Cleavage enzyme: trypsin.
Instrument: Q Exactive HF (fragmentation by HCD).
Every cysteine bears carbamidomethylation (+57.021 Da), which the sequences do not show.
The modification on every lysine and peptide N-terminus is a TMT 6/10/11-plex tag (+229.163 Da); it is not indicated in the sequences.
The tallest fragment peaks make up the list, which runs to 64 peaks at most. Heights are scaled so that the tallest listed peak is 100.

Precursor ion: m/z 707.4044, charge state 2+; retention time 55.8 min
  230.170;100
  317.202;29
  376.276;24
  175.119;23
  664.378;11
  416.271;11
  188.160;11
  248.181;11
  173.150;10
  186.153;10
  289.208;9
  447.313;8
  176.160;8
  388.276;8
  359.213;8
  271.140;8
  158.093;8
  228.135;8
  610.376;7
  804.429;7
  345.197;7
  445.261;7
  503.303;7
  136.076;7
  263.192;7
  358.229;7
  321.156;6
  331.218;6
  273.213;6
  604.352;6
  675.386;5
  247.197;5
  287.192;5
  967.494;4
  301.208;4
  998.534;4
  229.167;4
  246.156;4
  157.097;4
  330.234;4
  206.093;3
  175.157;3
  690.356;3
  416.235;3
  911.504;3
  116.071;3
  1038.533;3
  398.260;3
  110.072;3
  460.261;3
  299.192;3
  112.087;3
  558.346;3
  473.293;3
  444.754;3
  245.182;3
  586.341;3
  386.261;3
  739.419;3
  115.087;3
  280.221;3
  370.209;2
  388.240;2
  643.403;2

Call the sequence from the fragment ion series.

Precursor record: m/z 707.4044 | charge 2+ | neutral mass 1412.794 Da.

y-ion series, C-terminus onward, starting at 19.018 (water plus a proton):
y1 376.276: +357.258 = K(+229.16)
y2 447.313: +71.037 = A
y3 610.376: +163.063 = Y
y4 739.419: +129.043 = E
y6 911.504: +172.085 = possibly A + T
y7 998.534: +87.030 = S
Mass difference, last y ion to MH+: 415.27 = possibly S + V, after taking off the terminal +229.16

From the N-terminus, the b series, with one proton (1.007) as its origin:
b1 317.202: +316.195 = S with the terminal +229.16
b2 416.271: +99.069 = V
b3 503.303: +87.032 = S
b4 604.352: +101.049 = T
b5 675.386: +71.034 = A
b6 804.429: +129.043 = E
b7 967.494: +163.065 = Y
b8 1038.533: +71.039 = A
Remaining mass between the last b ion and MH+ - H2O: 357.26 = K(+229.16)

Peptide matched to the spectrum: SVSTAEYAK, computed mass 1412.792 Da.

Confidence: high, 99%
Identified fragments: Imm-Y at 136.08 | cleaved tag at 230.17 | a(1) at 289.21 | b(1) at 317.20 | y(1) at 376.28 | a(2) at 388.28 | b(2)-H2O at 398.26 | b(2) at 416.27 | y(2) at 447.31 | b(3) at 503.30 | b(4)-H2O at 586.34 | b(4) at 604.35 | y(3) at 610.38 | b(5) at 675.39 | y(4) at 739.42 | b(6) at 804.43 | y(6) at 911.50 | b(7) at 967.49 | y(7) at 998.53 | b(8) at 1038.53